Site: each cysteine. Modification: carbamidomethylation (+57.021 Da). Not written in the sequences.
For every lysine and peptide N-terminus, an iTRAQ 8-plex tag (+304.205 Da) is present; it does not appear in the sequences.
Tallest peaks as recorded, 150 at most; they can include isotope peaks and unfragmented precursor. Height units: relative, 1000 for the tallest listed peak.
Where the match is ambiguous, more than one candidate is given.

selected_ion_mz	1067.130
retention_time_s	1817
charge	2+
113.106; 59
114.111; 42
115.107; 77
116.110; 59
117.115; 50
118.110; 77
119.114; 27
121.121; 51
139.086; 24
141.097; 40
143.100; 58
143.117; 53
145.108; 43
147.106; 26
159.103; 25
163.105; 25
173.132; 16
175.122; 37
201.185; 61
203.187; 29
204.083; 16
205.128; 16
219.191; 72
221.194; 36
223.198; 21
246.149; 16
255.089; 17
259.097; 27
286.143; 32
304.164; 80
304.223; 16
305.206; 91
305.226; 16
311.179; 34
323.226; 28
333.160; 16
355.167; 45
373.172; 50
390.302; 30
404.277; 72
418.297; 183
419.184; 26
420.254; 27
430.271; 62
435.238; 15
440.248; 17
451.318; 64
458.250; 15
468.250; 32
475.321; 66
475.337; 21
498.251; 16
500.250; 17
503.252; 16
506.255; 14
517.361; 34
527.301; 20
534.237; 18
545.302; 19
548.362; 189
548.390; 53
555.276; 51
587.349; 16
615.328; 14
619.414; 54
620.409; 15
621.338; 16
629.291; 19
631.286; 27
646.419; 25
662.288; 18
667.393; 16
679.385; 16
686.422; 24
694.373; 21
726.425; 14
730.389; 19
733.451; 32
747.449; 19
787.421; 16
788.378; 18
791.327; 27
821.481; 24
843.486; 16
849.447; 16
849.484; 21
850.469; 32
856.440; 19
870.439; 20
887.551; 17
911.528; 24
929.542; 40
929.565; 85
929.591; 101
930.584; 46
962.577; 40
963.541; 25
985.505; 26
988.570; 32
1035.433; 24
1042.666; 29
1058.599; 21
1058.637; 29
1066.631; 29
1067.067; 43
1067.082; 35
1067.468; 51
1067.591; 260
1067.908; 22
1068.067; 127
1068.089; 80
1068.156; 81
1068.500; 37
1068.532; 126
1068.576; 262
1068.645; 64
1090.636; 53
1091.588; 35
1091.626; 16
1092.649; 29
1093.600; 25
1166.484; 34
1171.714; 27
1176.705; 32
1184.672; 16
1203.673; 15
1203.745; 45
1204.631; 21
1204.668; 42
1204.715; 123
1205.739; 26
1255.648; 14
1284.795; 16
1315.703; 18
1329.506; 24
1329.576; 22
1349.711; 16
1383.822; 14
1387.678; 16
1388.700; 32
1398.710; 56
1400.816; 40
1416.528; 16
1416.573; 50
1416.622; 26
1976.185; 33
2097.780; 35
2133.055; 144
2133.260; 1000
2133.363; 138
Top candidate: LGPNYLQ[+0.9840]IPVNAPK
Assignment confidence: about even, 60%
Runners-up: LGPNYLQ[+0.9840]LPVNAPK - less likely, 30%; LGPNYLQLPVNAPK selected as M+1 - less likely, 10%
Measured neutral mass: 2132.245 Da
Fragment ions (first sequence): y1 (451.32) | y2 (548.36) | y3 (619.41) | y4 (733.45) | y6 (929.57) | y7 (1042.67) | y8 (1171.71) | y9 (1284.80) | b1 (418.30) | b2 (475.32) | b4 (686.42) | b5 (849.48) | b6 (962.58) | b7 (1091.59) | b8 (1204.67) | b10 (1400.82) | y12-NH3++ (821.48) | a1 (390.30) | a8 (1176.71) | precursor-NH3++ (1058.60) | precursor (2133.26) | tag reporter (113.11) | tag reporter (114.11) | tag reporter (115.11) | tag reporter (116.11) | tag reporter (117.12) | tag reporter (118.11) | tag reporter (119.11) | tag reporter (121.12)

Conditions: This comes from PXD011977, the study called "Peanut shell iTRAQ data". Taxon: Arachis hypogaea. Sample details: run type: fraction series; material: shell; extract: high-pH reversed-phase peptide fraction; itraq channels: mixed treatment conditions. Cleavage enzyme: trypsin. Acquired on TripleTOF 5600.